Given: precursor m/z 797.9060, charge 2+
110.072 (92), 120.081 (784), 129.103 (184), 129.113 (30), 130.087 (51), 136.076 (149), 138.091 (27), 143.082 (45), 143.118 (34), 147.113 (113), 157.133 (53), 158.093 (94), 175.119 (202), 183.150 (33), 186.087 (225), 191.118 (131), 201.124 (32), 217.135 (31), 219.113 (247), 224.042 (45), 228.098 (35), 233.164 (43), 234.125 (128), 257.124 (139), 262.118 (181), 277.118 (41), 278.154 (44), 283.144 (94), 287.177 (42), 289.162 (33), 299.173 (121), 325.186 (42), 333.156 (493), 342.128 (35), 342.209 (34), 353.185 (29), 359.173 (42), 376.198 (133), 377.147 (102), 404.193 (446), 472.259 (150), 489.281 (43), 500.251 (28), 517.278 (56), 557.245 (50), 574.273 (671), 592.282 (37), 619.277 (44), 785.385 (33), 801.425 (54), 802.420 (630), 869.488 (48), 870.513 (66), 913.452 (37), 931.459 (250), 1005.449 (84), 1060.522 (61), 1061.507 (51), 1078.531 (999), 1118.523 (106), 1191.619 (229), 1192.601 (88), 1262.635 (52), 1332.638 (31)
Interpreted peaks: {"120.081": "Imm-F", "129.113": "Imm-R", "158.093": "y1-NH3", "175.119": "y1", "186.087": "internal AN", "191.118": "a2", "219.113": "b2", "257.124": "internal ANA", "277.118": "internal FE", "289.162": "y2", "299.173": "internal NAI", "333.156": "b3", "376.198": "a4", "404.193": "b4", "489.281": "a5", "500.251": "b5-NH3", "517.278": "b5", "574.273": "y4-H2O", "592.282": "y4", "785.385": "y6-NH3", "802.420": "y6", "913.452": "y7-H2O", "931.459": "y7", "1060.522": "y8-H2O", "1061.507": "y8-NH3", "1078.531": "y8", "1191.619": "y9", "1262.635": "y10"}
Putative IDs:
#1 FANAIFEPLW(ox)TNR	likely

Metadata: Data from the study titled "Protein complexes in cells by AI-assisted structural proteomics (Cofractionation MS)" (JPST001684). Sample species: Bacillus subtilis subsp. subtilis str. 168. Experimental condition: strain: 168. Protein digestion was performed with trypsin. Spectra from Q Exactive.